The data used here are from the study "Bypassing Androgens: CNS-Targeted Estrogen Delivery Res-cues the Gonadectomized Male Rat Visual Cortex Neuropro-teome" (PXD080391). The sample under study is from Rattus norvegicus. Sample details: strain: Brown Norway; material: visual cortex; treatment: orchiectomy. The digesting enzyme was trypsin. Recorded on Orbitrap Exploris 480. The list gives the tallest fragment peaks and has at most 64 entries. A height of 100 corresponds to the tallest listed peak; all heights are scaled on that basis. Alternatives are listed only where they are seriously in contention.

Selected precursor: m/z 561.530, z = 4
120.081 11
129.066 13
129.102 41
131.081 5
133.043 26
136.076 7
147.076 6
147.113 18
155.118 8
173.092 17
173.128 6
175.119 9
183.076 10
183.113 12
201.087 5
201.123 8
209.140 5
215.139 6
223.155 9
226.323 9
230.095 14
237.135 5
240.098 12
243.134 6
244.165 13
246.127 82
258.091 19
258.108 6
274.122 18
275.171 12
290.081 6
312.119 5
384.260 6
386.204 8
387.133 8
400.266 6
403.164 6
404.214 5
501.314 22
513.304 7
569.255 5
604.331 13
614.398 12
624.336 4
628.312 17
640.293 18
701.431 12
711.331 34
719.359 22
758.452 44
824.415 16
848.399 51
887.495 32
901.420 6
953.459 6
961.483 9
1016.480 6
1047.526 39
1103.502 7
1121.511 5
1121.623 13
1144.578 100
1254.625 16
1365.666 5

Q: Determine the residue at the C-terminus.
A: Residue: lysine (K).

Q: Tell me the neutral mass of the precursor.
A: 2242.091 Da, calculated as (m/z − 1.00728) × 4.

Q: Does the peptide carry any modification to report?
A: Yes. Modification list: carbamidomethylation on C12.

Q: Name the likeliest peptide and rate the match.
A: EAEEKAALEQPC(+57.02)EGSLTRPK
Certainty: confident

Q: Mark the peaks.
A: 129.102 y1-18 | 133.043 immonium C(cam) | 147.113 y1 | 173.092 a2 | 173.128 internal SL-28 | 183.076 b2-18 | 183.113 internal SL-18 | 201.087 b2 | 201.123 internal SL | 215.139 internal LT | 230.095 internal PC(+57.02)-28 | 240.098 internal EQ-18 | 243.134 internal LE | 244.165 y2 | 258.091 internal PC(+57.02) | 258.108 internal EQ | 290.081 internal C(+57.02)E | 312.119 b3-18 | 384.260 internal KAAL | 387.133 internal PC(+57.02)E | 400.266 y3 | 501.314 y4 | 569.255 b5-18 | 614.398 y5 | 628.312 y11-17^2 | 640.293 b6-18 | 701.431 y6 | 711.331 b7-18 | 758.452 y7 | 824.415 b8-18 | 887.495 y8 | 953.459 b9-18 | 1047.526 y9 | 1144.578 y10 | 1254.625 y11-18
Probably co-isolated: C(+57.02)LEDSLEQK (2+), giving 274.122 b2 | 275.171 y2 | 403.164 b3 | 404.214 y3 | 604.331 y5 | 719.359 y6 | 848.399 y7 | 961.483 y8